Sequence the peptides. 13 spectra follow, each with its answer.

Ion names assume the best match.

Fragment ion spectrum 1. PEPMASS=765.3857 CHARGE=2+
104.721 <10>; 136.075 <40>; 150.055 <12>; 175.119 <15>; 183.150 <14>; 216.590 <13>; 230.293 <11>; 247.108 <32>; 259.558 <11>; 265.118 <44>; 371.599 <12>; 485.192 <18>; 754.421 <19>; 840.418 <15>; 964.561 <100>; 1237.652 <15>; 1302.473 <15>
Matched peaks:
175.119: y1
754.421: y6
964.561: y8
1237.652: y11
265.118: a2
136.075: immonium Y
Candidates, best first:
- EYSDAPIFFLTAR	very likely, 90%
Intensity explained: 59%
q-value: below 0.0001
Observed mass: 1528.757 Da

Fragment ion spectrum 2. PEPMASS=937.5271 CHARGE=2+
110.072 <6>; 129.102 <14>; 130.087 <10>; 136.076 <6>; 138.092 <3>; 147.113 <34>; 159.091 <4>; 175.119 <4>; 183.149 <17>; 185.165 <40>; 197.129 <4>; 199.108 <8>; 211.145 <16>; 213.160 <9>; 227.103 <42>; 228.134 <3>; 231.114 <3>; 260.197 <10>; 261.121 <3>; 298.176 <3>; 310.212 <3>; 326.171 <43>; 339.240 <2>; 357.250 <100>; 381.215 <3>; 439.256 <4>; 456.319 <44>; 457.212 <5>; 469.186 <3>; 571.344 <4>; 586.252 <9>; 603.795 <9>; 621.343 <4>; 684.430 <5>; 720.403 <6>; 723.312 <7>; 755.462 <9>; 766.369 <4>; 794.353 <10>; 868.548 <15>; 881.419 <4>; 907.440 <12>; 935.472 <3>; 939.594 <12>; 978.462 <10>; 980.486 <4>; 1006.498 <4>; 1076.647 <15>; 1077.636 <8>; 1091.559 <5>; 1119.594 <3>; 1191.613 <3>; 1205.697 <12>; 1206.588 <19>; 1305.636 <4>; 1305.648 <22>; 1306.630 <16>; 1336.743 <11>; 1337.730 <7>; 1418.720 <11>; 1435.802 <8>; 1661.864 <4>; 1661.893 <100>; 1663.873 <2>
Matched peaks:
147.113: y1
260.197: y2
357.250: y3
456.319: y4
571.344: y5
684.430: y6
755.462: y7
868.548: y8
939.594: y9
1076.647: y10
1205.697: y11
1336.743: y12
1435.802: y13
1661.893: y15
213.160: b2
310.212: b3
439.256: b4
935.472: b8
1006.498: b9
1119.594: b10
1418.720: b13
129.102: y1-H2O
130.087: y1-NH3
339.240: y3-H2O
185.165: a2
183.149: internal PL-CO
197.129: internal VP
199.108: internal PE-CO
211.145: internal PL
227.103: internal PE
326.171: internal VPE
457.212: internal PEVM
469.186: internal MEHA
586.252: internal PEVME
723.312: internal PEVMEH
110.072: immonium H
Candidates, best first:
- LVPEVMEHALALDVPLK	near certain, 99%
Intensity explained: 78%
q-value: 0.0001
Observed mass: 1873.040 Da

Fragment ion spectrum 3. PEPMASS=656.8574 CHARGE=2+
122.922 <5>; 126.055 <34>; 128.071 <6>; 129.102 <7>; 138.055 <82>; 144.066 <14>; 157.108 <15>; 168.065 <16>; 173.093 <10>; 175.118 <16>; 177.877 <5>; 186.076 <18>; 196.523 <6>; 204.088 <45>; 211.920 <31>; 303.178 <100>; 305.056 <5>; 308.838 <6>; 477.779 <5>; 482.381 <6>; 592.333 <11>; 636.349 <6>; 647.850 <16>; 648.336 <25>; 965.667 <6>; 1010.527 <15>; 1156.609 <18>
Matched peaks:
175.118: y1
303.178: y2
1156.609: y10
1010.527: b9
157.108: y1-H2O
647.850: precursor-H2O^2
648.336: precursor-NH3^2
Candidates, best first:
- RSVIGRPEDQR	very likely, 90%
Intensity explained: 39%
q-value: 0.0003
Observed mass: 1311.700 Da

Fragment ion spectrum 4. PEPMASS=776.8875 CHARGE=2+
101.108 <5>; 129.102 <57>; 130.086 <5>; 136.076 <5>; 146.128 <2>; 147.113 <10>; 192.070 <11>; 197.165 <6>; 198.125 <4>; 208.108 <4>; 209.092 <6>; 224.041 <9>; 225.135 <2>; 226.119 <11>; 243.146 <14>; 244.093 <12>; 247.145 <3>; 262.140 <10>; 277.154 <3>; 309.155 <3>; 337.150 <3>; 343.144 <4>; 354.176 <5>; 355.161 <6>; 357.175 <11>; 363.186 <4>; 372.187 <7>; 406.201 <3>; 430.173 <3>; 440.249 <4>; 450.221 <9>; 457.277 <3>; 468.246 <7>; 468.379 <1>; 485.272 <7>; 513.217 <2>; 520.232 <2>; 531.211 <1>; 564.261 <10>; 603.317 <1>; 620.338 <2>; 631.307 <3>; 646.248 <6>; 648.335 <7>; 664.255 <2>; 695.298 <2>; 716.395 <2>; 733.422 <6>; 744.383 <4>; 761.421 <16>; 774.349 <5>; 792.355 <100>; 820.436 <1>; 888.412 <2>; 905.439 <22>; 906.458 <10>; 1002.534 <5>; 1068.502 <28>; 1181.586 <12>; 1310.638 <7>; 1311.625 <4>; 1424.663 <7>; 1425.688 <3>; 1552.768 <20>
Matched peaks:
147.113: y1
262.140: y2
363.186: y3
450.221: y4
564.261: y5
695.298: y6
792.355: y7
905.439: y8
1068.502: y9
1181.586: y10
1310.638: y11
1424.663: y12
243.146: b2
372.187: b3
485.272: b4
648.335: b5
761.421: b6
129.102: y1-H2O
130.086: y1-NH3
774.349: y7-H2O
888.412: y8-NH3
225.135: b2-H2O
226.119: b2-NH3
354.176: b3-H2O
355.161: b3-NH3
468.246: b4-NH3
631.307: b5-NH3
101.108: a1
457.277: a4
620.338: a5
733.422: a6
1552.768: precursor
244.093: internal NE
277.154: internal LY
343.144: internal PMN
357.175: internal NEL
430.173: internal PMNS
646.248: internal PMNSTD
136.076: immonium Y
Candidates, best first:
- KNELYLPMNSTDK	near certain, 99%
Intensity explained: 83%
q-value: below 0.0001
Observed mass: 1551.760 Da

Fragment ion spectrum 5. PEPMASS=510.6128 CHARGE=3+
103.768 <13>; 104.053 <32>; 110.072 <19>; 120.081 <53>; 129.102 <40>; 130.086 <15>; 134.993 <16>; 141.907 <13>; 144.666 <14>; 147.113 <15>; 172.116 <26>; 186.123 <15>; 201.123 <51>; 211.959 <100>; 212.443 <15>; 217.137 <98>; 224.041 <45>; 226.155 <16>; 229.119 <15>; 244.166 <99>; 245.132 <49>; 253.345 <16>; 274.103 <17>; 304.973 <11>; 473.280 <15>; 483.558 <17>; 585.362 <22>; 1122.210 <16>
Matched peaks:
147.113: y1
244.166: y2
585.362: y5
245.132: b2
129.102: y1-H2O
130.086: y1-NH3
226.155: y2-H2O
217.137: a2
274.103: internal TGD
104.053: immonium M
Candidates, best first:
- MIITGDVSQIDLPK	very likely, 90%
Intensity explained: 46%
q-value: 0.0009
Observed mass: 1528.817 Da

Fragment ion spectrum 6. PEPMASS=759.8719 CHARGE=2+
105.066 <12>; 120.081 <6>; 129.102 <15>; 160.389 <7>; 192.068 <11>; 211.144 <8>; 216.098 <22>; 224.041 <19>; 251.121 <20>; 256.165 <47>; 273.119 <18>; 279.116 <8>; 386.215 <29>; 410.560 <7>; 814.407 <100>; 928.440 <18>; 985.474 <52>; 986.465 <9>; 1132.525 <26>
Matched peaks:
386.215: y4
814.407: y8
928.440: y9
985.474: y10
1132.525: y11
256.165: b3
129.102: a2
251.121: internal MF-CO
279.116: internal MF
120.081: immonium F
Candidates, best first:
- VGVMFGNPETTPGGR	very likely, 90%
Intensity explained: 74%
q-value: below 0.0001
Observed mass: 1517.729 Da

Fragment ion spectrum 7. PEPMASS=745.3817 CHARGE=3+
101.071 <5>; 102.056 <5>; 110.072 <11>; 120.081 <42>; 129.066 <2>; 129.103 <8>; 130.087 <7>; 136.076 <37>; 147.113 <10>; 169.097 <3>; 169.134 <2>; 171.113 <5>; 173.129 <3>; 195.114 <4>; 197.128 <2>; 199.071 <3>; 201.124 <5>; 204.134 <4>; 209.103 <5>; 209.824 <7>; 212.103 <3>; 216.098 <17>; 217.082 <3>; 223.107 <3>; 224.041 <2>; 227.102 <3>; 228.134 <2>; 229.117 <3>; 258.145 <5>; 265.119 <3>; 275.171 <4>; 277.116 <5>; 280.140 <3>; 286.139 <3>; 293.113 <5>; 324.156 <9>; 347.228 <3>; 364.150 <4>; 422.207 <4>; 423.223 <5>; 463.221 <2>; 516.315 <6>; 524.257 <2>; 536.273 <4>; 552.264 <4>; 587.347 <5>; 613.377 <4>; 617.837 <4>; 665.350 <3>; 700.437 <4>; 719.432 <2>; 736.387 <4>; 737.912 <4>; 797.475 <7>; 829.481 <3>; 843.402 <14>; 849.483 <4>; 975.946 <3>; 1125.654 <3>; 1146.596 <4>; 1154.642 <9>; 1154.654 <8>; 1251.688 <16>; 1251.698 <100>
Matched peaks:
147.113: y1
275.171: y2
516.315: y4
587.347: y5
700.437: y6
829.481: y7
1154.642: y10
1251.698: y11
129.103: y1-H2O
130.087: y1-NH3
258.145: y2-NH3
617.837: y11-NH3^2
169.134: internal VP-CO
195.114: internal PP
197.128: internal VP
199.071: internal SE-H2O
201.124: internal EV-CO
217.082: internal SE
227.102: internal PE
229.117: internal EV
324.156: internal PPE
364.150: internal SEF
423.223: internal VPPE
463.221: internal VSEF
552.264: internal PPEVE
665.350: internal PPEVEL
101.071: immonium Q
102.056: immonium E
120.081: immonium F
136.076: immonium Y
Candidates, best first:
- YNGSVSEFVPPEVELALQQK	very likely, 90%
Intensity explained: 64%
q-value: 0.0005
Observed mass: 2233.123 Da

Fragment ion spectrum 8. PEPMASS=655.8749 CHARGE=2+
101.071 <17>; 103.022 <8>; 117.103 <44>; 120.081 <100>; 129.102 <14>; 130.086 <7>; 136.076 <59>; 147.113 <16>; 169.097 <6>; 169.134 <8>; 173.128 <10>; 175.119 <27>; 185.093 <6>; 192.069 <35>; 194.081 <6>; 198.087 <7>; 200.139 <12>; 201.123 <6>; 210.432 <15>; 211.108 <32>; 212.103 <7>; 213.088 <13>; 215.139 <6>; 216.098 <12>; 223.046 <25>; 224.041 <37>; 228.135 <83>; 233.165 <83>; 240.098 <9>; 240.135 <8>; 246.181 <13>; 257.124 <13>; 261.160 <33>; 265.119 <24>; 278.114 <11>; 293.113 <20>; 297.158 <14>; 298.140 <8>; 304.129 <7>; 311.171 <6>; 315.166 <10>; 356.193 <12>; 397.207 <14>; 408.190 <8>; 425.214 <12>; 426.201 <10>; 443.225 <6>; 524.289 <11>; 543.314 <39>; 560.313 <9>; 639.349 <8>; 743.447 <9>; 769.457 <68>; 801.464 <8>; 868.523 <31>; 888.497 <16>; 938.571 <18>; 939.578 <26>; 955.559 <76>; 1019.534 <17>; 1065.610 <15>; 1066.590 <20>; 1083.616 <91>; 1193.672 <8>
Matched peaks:
175.119: y1
769.457: y7
868.523: y8
955.559: y9
1083.616: y10
228.135: b2
356.193: b3
443.225: b4
639.349: y6-NH3
1065.610: y10-H2O
1066.590: y10-NH3
1193.672: y11-H2O
211.108: b2-NH3
425.214: b4-H2O
426.201: b4-NH3
200.139: a2
240.135: internal PAA
297.158: internal QSV-H2O
315.166: internal QSV
101.071: immonium Q
Candidates, best first:
- VQQSVIPAALER	very likely, 90%
Intensity explained: 40%
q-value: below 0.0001
Observed mass: 1309.735 Da

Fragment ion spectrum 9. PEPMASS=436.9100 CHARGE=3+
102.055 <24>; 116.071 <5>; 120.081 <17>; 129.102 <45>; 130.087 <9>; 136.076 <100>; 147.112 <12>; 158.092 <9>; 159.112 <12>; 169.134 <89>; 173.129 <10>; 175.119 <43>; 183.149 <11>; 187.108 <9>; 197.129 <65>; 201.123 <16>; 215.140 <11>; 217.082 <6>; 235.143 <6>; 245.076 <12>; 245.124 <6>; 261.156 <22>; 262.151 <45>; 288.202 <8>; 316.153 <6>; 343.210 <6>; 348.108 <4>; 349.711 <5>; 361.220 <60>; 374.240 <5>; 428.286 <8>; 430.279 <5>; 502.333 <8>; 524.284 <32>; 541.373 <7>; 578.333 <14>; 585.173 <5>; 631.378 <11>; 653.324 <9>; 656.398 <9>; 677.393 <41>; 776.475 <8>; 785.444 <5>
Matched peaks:
175.119: y1
262.151: y2
361.220: y3
524.284: y4
653.324: y5
428.286: b4
541.373: b5
656.398: b6
785.444: b7
158.092: y1-NH3
245.124: y2-NH3
343.210: y3-H2O
159.112: internal VS-CO
173.129: internal SL-CO
187.108: internal VS
201.123: internal SL
217.082: internal DE-CO
245.076: internal DE
316.153: internal SLD
102.055: immonium E
136.076: immonium Y
Candidates, best first:
- KLVSLDEYVSR	near certain, 99%
Intensity explained: 52%
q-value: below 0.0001
Observed mass: 1307.708 Da

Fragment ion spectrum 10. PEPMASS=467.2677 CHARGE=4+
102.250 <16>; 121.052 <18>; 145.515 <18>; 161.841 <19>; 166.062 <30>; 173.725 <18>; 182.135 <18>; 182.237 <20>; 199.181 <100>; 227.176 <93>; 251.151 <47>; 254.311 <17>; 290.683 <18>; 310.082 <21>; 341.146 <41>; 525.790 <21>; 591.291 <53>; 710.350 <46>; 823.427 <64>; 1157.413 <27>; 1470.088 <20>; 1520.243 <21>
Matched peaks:
710.350: y5
823.427: y6
251.151: b2
591.291: b5
341.146: internal PDQ
Candidates, best first:
- IHPDQLLLLIDEYRK	very likely, 90%
Intensity explained: 34%
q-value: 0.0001
Observed mass: 1865.042 Da

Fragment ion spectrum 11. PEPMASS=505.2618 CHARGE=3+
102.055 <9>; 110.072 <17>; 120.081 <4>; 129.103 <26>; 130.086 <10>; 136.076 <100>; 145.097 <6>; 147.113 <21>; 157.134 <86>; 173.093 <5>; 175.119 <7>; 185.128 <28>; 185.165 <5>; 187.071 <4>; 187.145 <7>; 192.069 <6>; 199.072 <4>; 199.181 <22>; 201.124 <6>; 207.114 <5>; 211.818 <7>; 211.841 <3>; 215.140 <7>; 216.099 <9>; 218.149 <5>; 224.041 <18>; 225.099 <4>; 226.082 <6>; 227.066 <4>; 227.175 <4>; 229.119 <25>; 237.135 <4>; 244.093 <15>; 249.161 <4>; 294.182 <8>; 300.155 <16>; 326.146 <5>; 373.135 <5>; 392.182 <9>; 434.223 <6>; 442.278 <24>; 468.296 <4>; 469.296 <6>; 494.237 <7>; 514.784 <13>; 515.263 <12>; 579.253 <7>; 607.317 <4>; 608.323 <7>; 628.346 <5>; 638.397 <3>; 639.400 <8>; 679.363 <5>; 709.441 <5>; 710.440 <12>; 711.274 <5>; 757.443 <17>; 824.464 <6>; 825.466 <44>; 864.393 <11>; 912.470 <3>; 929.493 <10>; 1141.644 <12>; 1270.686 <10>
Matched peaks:
175.119: y1
757.443: y6
929.493: y8
514.784: y9^2
1141.644: y10
1270.686: y11
244.093: b2
373.135: b3
912.470: y8-NH3
226.082: b2-H2O
227.066: b2-NH3
216.099: a2
102.055: immonium E
Candidates, best first:
- NEEIVGDAIQNRR	very likely, 90%
Intensity explained: 15%
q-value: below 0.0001
Observed mass: 1512.764 Da

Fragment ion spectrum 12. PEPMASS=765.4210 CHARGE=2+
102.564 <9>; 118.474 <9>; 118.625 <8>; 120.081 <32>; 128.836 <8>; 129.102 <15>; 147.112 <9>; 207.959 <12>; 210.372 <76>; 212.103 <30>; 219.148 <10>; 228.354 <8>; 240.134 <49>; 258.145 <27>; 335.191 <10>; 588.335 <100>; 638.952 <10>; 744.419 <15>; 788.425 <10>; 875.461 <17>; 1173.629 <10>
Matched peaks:
147.112: y1
335.191: y3
588.335: y6
744.419: y8
875.461: y9
1173.629: y13
258.145: b3
129.102: y1-H2O
240.134: b3-H2O
Candidates, best first:
- VSAVGAGIMGVPGVTSK	very likely, 90%
Intensity explained: 53%
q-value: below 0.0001
Observed mass: 1528.827 Da

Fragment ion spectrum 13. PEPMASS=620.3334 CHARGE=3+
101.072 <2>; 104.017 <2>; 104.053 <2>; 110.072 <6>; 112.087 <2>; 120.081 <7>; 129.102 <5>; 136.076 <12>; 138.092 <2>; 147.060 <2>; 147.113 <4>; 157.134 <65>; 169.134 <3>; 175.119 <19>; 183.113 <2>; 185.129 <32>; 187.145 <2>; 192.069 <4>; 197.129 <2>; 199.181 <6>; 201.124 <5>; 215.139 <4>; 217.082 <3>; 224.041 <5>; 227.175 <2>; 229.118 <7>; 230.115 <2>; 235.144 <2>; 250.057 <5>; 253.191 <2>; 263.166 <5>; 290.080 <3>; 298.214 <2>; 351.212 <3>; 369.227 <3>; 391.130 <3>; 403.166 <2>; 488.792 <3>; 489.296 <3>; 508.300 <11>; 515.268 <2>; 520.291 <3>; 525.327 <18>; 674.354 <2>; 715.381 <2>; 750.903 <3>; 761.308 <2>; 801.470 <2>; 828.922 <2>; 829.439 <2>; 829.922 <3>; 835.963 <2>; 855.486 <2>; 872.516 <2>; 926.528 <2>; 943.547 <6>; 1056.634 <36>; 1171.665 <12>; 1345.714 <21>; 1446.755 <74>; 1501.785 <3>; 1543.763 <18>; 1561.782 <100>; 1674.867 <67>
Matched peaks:
175.119: y1
525.327: y4
263.166: y4^2
801.470: y6
872.516: y7
943.547: y8
1056.634: y9
1171.665: y10
1345.714: y11
1446.755: y12
1561.782: y13
1674.867: y14
185.129: b2
298.214: b3
508.300: y4-NH3
855.486: y7-NH3
926.528: y8-NH3
1543.763: y13-H2O
157.134: a2
199.181: internal LI-CO
201.124: internal ID-CO
217.082: internal DT
227.175: internal LI
229.118: internal ID
290.080: internal C[+71.0371]D
351.212: internal PPR
391.130: internal DTC[+71.0371]
403.166: internal C[+71.0371]DL
112.087: immonium R-NH3
136.076: immonium Y
Candidates, best first:
- ALIDTC[+71.0371]DLAAYIPPRR	very likely, 90%
Observed mass: 1857.978 Da

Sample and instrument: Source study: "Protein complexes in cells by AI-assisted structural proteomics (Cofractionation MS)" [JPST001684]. This one is from Bacillus subtilis subsp. subtilis str. 168. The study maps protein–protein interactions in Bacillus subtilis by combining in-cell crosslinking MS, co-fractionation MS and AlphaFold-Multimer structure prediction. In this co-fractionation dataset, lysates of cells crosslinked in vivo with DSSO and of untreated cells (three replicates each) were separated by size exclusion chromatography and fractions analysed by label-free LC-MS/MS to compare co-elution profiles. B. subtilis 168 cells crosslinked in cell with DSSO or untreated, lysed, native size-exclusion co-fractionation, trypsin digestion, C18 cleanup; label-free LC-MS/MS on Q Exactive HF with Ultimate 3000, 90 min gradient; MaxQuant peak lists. The enzyme used for digestion was trypsin.